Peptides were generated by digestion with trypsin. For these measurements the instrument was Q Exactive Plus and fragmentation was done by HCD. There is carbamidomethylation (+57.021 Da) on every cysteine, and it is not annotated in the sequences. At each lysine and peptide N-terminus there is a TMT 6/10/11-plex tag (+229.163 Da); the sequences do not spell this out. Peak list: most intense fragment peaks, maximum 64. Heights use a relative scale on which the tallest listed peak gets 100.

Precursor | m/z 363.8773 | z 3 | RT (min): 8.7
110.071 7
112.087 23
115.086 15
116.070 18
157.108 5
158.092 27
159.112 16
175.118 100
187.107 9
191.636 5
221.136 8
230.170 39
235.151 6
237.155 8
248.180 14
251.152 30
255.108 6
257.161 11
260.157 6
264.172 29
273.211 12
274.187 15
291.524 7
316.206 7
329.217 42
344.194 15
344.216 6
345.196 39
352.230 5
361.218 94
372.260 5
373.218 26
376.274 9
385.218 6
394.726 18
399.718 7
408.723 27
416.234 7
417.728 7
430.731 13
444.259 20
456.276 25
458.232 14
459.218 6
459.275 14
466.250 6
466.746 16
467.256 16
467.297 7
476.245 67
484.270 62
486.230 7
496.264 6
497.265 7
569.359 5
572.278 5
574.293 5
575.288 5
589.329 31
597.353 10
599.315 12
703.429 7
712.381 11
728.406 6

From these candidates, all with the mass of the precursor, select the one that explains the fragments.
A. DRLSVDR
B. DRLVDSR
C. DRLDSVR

Final answer: C, DRLDSVR. Matched b and y ion counts: 6 for A, 6 for B and 9 for C.

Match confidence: 99%
Marked peaks: {"y1+": 175.118, "y2+": 274.187, "y3+": 361.218, "y4+": 476.245, "y5+": 589.329, "y6++": 373.218, "b1+": 345.196, "b2++": 251.152, "b5++": 408.723, "y1-H2O+": 157.108, "y1-NH3+": 158.092, "y2-NH3+": 257.161, "y3-NH3+": 344.194, "y4-H2O+": 458.232, "y4-NH3+": 459.218, "y6-NH3+": 728.406, "b2-NH3+": 484.270, "b3-NH3+": 597.353, "b4-NH3+": 712.381, "b5-H2O++": 399.718, "int SV-CO": 159.112, "int SV": 187.107, "int RLD": 385.218, "R-NH3 immonium": 112.087, "cleaved tag": 230.170}